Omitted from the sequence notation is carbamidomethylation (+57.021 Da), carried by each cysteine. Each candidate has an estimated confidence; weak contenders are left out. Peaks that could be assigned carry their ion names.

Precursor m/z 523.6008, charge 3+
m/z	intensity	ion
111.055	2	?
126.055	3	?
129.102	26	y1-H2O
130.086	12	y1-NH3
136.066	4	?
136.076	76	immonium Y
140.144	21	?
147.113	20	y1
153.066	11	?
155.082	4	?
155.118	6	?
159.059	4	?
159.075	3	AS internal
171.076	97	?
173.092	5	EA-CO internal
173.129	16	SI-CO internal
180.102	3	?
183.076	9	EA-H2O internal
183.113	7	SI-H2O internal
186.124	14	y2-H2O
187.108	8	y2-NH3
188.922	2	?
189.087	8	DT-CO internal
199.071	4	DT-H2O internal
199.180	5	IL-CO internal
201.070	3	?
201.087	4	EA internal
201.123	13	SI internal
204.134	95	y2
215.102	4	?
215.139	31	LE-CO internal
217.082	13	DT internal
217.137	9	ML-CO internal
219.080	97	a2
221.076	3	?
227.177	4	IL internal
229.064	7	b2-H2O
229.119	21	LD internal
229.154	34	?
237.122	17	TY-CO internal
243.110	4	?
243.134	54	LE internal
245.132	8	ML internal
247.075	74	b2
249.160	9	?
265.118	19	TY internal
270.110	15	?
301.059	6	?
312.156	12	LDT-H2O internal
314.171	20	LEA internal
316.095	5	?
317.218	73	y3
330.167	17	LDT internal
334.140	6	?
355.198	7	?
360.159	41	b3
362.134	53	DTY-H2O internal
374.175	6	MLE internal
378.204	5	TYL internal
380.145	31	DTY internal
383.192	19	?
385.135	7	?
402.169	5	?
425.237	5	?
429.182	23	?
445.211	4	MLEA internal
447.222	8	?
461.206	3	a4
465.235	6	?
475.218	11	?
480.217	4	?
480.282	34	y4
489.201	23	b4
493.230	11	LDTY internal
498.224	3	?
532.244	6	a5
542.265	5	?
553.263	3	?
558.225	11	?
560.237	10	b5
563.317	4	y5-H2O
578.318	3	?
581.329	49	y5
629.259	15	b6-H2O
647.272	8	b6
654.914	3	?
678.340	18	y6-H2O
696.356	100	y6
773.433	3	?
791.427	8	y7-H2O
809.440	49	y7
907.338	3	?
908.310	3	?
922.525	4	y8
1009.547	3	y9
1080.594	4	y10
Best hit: DMLEASILDTYLGK
Confidence in the match: near certain
Modifications: none | Formula: C69H113N15O24S | Theoretical neutral mass: 1567.7804 Da | Precursor error: +0.1 ppm | Explained intensity: 77% | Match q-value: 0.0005 | Stretches of unproven order: D1-M2

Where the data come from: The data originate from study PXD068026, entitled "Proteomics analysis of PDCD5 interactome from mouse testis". organism=Mus musculus. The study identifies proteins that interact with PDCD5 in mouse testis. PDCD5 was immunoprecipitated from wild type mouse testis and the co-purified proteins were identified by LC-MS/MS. Recorded for this sample: material: testis; genotype: wild type; extract: PDCD5 immunoprecipitate. Enzyme: trypsin. Instrument for these spectra: Q Exactive Plus. Peaks come from MaxQuant's processed lists, in which most multiply charged fragments are given as 1+.